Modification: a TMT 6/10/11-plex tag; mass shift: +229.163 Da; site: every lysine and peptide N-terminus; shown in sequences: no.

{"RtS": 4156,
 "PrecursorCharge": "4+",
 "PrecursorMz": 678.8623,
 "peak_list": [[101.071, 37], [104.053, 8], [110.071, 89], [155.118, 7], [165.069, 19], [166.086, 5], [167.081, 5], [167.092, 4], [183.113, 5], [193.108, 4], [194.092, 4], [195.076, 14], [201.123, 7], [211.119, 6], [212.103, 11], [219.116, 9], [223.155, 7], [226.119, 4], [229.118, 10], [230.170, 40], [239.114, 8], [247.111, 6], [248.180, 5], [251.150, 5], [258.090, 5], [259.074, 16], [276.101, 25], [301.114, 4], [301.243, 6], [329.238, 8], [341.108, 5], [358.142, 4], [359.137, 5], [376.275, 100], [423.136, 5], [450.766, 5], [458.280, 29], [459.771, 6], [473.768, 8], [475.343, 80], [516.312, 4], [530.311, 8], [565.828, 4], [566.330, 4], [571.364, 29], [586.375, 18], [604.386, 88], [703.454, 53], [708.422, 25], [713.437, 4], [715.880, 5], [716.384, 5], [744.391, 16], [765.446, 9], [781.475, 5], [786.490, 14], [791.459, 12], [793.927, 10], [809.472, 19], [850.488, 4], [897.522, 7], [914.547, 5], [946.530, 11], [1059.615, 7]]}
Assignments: 376.275 -> y1; 475.343 -> y2; 604.386 -> y3; 703.454 -> y4; 850.488 -> y5; 329.238 -> b1; 458.280 -> b2; 571.364 -> b3; 708.422 -> b4; 809.472 -> b5; 946.530 -> b6; 473.768 -> b6++; 1059.615 -> b7; 530.311 -> b7++; 565.828 -> b8++; 715.880 -> b11++; 744.391 -> b12++; 586.375 -> y3-H2O; 786.490 -> y5-CH4SO; 791.459 -> b5-H2O; 301.243 -> a1; 781.475 -> a5; 201.123 -> int VE-CO; 211.119 -> int HT-CO; 219.116 -> int M[Oxidation]V-CO; 223.155 -> int LH-CO; 229.118 -> int VE; 239.114 -> int HT; 247.111 -> int M[Oxidation]V; 251.150 -> int LH; 301.114 -> int GQD; 101.071 -> imm Q; 104.053 -> imm M; 110.071 -> imm H; 230.170 -> tag ion; 566.330 -> b8++ iso1; 716.384 -> b11++ iso1
Plausible peptides:
  VELHTHLAGQDGIMQ[Deamidated]M[Oxidation]VEVK picked at isotope +2 (prob. 65%)
  VELHTHLAGQDGIMQM[Oxidation]VEVK picked at isotope +3 (prob. 20%)
Organism: Cereibacter sphaeroides | Observed mass: 2711.420 Da (M+2 peak)

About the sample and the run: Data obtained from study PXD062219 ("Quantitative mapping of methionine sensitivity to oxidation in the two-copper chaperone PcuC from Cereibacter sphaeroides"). Sample: Cereibacter sphaeroides. Sample details: material: purified recombinant protein (PcuC). Digestion enzyme: trypsin. The instrument in this experiment was Q Exactive.